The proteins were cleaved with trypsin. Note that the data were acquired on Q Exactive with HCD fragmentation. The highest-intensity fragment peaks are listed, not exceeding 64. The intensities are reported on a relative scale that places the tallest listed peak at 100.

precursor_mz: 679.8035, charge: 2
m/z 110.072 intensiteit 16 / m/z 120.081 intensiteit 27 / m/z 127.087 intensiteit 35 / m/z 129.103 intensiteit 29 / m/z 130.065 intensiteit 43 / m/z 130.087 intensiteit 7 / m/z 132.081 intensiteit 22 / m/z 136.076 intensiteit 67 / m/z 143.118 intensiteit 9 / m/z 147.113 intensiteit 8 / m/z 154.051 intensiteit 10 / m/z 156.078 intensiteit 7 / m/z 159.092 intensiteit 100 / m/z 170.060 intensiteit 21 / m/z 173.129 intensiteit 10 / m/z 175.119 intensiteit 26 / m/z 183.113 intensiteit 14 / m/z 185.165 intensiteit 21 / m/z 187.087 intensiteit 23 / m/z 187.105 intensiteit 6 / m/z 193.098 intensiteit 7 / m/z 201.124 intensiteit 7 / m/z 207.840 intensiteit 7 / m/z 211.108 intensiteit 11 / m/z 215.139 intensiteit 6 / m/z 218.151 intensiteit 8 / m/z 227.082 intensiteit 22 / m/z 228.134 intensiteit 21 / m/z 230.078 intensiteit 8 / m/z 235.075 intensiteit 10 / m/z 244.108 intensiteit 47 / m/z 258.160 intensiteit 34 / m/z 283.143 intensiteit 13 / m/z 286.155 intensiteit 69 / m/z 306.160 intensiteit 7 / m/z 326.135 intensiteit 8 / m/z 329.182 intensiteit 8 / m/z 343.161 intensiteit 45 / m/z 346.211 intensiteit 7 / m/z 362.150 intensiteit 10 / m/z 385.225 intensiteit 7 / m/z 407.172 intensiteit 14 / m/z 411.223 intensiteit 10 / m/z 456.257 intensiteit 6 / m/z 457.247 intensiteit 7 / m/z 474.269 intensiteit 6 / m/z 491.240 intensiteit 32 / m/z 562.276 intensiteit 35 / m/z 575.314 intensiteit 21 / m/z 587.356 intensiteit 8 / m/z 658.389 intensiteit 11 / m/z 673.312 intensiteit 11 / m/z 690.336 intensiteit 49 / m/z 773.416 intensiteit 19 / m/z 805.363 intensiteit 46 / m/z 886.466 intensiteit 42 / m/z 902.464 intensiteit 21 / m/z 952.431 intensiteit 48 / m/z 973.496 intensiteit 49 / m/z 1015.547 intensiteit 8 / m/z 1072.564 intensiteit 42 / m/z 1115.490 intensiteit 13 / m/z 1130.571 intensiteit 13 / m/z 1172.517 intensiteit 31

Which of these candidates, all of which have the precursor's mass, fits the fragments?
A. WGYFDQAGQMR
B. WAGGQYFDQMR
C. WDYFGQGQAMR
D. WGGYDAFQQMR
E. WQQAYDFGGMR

It is A, WGYFDQAGQMR. Number of matched b and y ions: 11 for A, 3 for B, 5 for C, 6 for D and 3 for E.

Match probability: 99%
Fragment matches:
* 159.092 = W immonium
* 136.076 = Y immonium
* 690.336 = y6
* 952.431 = y8
* 244.108 = b2
* 805.363 = y7
* 562.276 = y5
* 491.240 = y4
* 1172.517 = y10
* 120.081 = F immonium
* 175.119 = y1
* 407.172 = b3
* 1115.490 = y9
* 673.312 = y6-NH3
* 306.160 = y2
Looks chimeric with: VWVSPVDATVER (2+), giving b2 286.155, b3 385.225, y5 575.314, y8 886.466, y9 973.496, y10 1072.564